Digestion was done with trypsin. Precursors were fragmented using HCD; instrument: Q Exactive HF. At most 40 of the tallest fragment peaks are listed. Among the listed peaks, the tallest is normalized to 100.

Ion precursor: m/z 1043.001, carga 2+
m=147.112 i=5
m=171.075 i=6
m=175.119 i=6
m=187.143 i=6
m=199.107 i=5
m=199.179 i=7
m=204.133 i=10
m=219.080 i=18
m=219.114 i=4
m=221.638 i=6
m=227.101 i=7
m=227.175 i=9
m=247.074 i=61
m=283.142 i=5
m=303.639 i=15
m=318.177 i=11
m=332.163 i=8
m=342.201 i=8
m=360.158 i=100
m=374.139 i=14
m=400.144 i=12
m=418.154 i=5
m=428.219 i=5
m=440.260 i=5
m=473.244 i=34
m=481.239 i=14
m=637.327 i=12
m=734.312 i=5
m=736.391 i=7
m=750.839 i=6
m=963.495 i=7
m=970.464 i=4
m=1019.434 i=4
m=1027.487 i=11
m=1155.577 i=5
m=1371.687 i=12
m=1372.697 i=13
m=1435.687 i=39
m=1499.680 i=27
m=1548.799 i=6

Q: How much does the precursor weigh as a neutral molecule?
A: The value is 2083.987 Da, the product of (m/z − 1.00728) and 2.

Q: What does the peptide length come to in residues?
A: The peptide is 19 residues long.

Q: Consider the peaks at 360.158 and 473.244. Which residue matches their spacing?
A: A difference of 113.086 is observed; it matches leucine or isoleucine (L/I), residue mass 113.084.

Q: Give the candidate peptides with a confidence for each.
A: DMIILPEM(+15.99)VGSM(+15.99)VGVYNGK
Probability correct: 99%

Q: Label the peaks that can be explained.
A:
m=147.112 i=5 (y1)
m=171.075 i=6 (unassigned)
m=175.119 i=6 (unassigned)
m=187.143 i=6 (unassigned)
m=199.107 i=5 (internal-PE-CO)
m=199.179 i=7 (internal-II-CO)
m=204.133 i=10 (y2)
m=219.080 i=18 (a2)
m=219.114 i=4 (unassigned)
m=221.638 i=6 (unassigned)
m=227.101 i=7 (internal-PE)
m=227.175 i=9 (internal-II)
m=247.074 i=61 (b2)
m=283.142 i=5 (unassigned)
m=303.639 i=15 (unassigned)
m=318.177 i=11 (y3)
m=332.163 i=8 (a3)
m=342.201 i=8 (unassigned)
m=360.158 i=100 (b3)
m=374.139 i=14 (internal-PEM(+15.99))
m=400.144 i=12 (unassigned)
m=418.154 i=5 (unassigned)
m=428.219 i=5 (unassigned)
m=440.260 i=5 (unassigned)
m=473.244 i=34 (b4)
m=481.239 i=14 (y4)
m=637.327 i=12 (y6)
m=734.312 i=5 (unassigned)
m=736.391 i=7 (y7)
m=750.839 i=6 (unassigned)
m=963.495 i=7 (unassigned)
m=970.464 i=4 (y9)
m=1019.434 i=4 (unassigned)
m=1027.487 i=11 (y10)
m=1155.577 i=5 (unassigned)
m=1371.687 i=12 (unassigned)
m=1372.697 i=13 (unassigned)
m=1435.687 i=39 (y14-CH4SO)
m=1499.680 i=27 (y14)
m=1548.799 i=6 (unassigned)

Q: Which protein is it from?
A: Small ribosomal subunit protein uS19 (RPS15, P62841, Homo sapiens), residues 82 to 100.

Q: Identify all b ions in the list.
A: b2, b3 and b4.

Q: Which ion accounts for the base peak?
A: The annotation at m/z 360.158 is b3, which stands for the first 3 residues (DMI), charge 1+.